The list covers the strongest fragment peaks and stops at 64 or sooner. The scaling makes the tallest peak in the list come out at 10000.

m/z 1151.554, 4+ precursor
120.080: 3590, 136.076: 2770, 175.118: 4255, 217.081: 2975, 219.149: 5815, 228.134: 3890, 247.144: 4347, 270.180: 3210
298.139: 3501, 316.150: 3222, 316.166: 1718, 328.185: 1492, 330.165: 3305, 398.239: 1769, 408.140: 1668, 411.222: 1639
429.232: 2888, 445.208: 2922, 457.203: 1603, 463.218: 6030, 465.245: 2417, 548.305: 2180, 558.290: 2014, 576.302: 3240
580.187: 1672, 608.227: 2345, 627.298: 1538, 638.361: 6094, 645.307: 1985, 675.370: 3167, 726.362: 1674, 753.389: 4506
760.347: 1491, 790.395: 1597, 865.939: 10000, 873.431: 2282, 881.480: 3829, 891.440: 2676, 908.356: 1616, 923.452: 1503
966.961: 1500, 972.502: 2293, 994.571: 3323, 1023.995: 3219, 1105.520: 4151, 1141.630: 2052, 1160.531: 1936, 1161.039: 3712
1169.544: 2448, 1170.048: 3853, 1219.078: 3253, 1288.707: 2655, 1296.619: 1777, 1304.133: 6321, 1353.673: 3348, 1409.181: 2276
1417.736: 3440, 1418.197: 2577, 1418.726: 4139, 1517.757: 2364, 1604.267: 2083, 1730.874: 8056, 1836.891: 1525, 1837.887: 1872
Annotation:
120.080,imm(F)
136.076,imm(Y)
175.118,y1
217.081,internal-SE
219.149,a2
228.134,internal-QV
247.144,b2
270.180,internal-VGL
298.139,internal-VSE-H2O
316.150,internal-VSE
316.166,b3-H2O
328.185,internal-IVD
330.165,internal-SEI
398.239,internal-IQVG
408.140,internal-YED
429.232,internal-VSEI
445.208,b4-H2O
463.218,b4
548.305,a5
558.290,b5-H2O
576.302,b5
638.361,y5
675.370,b6
753.389,y6
790.395,b7
865.939,y14(2+)
873.431,b8-H2O
881.480,y7
891.440,b8
923.452,y15(2+)
966.961,y16(2+)
972.502,b9-H2O
994.571,y8
1023.995,y17(2+)
1105.520,y18(2+)
1141.630,y9
1160.531,y19-H2O(2+)
1161.039,y19-NH3(2+)
1169.544,y19(2+)
1170.048,y19(2+) 13C
1219.078,y20(2+)
1288.707,y10
1304.133,y22(2+)
1353.673,y23(2+)
1409.181,y24-NH3(2+)
1417.736,y11
1517.757,y26(2+)
1730.874,y14
Assignment: FVSEIVDTVYEDGDSIQVGLVQYNSDPTDEFFLKDFSTKR
Reliability: 99%
PTMs: none | Cleavages seen: 24 of 39 | Protein's organism: Homo sapiens | Order taken from the database: F1-V2, S3-E4, V9-D14, S15-Q17, G19-L20, P27-D29, F36-K39

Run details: The sample was prepared from Homo sapiens. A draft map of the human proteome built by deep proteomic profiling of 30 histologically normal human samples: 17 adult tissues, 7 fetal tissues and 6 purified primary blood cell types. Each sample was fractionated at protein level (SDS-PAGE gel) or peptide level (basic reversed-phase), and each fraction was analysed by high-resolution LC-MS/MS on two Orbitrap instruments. The sample: clinical group: histologically normal; time: fetal; material: testis; extract: basic reversed-phase peptide fractionation; method: basic reversed-phase fractionation, LTQ Orbitrap Elite; fraction: 27. Digest: trypsin. Fragmentation: HCD.